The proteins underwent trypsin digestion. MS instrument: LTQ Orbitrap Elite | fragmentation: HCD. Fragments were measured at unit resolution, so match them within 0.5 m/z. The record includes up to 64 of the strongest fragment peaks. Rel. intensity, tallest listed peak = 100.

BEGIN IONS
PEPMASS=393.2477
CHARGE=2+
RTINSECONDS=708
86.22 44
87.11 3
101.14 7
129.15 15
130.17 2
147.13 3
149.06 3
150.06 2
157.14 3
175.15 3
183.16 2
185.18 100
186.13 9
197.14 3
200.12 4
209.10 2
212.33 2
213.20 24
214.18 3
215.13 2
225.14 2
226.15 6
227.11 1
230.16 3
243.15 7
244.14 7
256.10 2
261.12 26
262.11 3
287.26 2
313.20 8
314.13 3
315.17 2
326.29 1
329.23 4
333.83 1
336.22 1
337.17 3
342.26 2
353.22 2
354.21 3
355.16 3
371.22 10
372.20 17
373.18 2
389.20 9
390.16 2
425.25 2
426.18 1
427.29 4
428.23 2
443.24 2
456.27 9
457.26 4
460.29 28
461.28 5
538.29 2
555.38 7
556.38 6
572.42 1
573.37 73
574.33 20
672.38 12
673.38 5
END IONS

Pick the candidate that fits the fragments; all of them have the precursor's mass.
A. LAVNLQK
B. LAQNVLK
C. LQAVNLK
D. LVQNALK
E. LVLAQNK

Final answer: E, LVLAQNK. For the b and y ions, the match counts are 4 for A, 6 for B, 4 for C, 6 for D and 11 for E.

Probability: 0.99
Annotation:
- y1-H2O, 129.15
- y1, 147.13
- a2, 185.18
- b2, 213.20
- y2-H2O, 243.15
- y2, 261.12
- y3-H2O, 371.22
- y3-NH3, 372.20
- y3-NH3 iso1, 373.18
- y3, 389.20
- y3 iso1, 390.16
- y4-NH3, 443.24
- y4, 460.29
- y4 iso1, 461.28
- y5-H2O, 555.38
- y5, 573.37
- y5 iso1, 574.33
- y6, 672.38
- y6 iso1, 673.38